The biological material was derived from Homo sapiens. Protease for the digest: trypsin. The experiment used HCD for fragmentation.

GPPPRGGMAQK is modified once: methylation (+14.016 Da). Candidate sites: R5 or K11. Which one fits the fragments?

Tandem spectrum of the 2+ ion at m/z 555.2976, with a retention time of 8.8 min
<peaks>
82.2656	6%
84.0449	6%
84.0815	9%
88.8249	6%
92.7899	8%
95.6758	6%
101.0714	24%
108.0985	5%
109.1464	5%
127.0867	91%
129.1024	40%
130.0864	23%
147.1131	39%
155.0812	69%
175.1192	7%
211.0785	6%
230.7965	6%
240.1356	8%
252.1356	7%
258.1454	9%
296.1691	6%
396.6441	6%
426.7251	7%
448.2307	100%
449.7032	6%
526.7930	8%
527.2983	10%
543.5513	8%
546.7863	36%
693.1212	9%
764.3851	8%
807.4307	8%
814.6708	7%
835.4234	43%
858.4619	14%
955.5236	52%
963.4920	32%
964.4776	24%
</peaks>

Compatible with y1 at 147.1131, b9 at 835.4234 and b10 at 963.4920: R5. Not compatible: K11. The modification is located at R5, i.e. GPPPR[+14.0157]GGMAQK.

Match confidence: 0.99
Fragment assignments: 84.0449 [imm. Q-NH3]; 84.0815 [imm. K-NH3]; 101.0714 [imm. Q]; 127.0867 [a2]; 129.1024 [y1-H2O]; 130.0864 [y1-NH3]; 147.1131 [y1]; 155.0812 [b2]; 252.1356 [b3]; 258.1454 [y2-NH3]; 526.7930 [y10^2]; 527.2983 [y10^2 isotope]; 546.7863 [parent-NH3^2]; 764.3851 [b8]; 807.4307 [a9]; 835.4234 [b9]; 858.4619 [y8]; 955.5236 [y9]; 963.4920 [b10]